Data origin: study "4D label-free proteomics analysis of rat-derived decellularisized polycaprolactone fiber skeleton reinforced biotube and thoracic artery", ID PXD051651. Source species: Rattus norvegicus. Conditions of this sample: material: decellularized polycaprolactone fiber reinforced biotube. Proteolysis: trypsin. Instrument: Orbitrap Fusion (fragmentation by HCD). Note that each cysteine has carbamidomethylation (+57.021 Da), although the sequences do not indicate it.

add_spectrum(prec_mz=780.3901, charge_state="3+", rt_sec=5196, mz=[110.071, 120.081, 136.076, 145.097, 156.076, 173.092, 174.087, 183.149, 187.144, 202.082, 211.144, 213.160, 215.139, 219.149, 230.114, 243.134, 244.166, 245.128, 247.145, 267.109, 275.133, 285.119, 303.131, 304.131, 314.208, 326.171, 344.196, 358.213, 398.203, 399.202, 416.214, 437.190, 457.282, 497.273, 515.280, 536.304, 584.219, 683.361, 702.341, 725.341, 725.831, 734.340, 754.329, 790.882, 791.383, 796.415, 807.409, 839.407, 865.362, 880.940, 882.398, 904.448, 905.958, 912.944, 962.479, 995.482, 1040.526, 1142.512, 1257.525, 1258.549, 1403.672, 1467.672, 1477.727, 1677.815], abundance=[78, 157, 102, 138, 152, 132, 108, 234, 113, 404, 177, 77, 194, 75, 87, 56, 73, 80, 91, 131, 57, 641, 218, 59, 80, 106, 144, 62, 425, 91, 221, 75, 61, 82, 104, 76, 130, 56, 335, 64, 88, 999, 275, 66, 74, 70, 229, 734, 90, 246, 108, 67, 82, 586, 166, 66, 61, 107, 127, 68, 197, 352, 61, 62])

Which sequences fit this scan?
NSTIVFPLPIDM(+15.99)LQGIM(+15.99)GSHH
Reliability: 99%
Alternative assignments: n/a

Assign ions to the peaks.
156.08 y1+; 437.19 y4+; 584.22 y5+; 754.33 y7+; 882.40 y8+; 995.48 y9+; 1142.51 y10+; 1257.53 y11+; 1467.67 y13+; 734.34 y13++; 790.88 y14++; 1677.82 y15+; 839.41 y15++; 912.94 y16++; 962.48 y17++; 202.08 b2+; 303.13 b3+; 416.21 b4+; 515.28 b5+; 865.36 y8-NH3+; 1403.67 y13-CH4SO+; 702.34 y13-CH4SO++; 725.34 y13-H2O++; 725.83 y13-NH3++; 807.41 y15-CH4SO++; 880.94 y16-CH4SO++; 285.12 b3-H2O+; 398.20 b4-H2O+; 497.27 b5-H2O+; 174.09 a2+; 275.13 a3+; 183.15 internal PL-CO; 187.14 internal TI-CO; 211.14 internal PL; 213.16 internal IV; 215.14 internal TI; 219.15 internal VF-CO; 245.13 internal FP; 247.15 internal VF; 314.21 internal TIV; 326.17 internal PID; 344.20 internal VFP; 358.21 internal FPL; 457.28 internal IVFP; 536.30 internal PLPID; 110.07 immonium H; 120.08 immonium F; 791.38 y14++ 13C

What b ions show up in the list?
b2, b3, b4 and b5.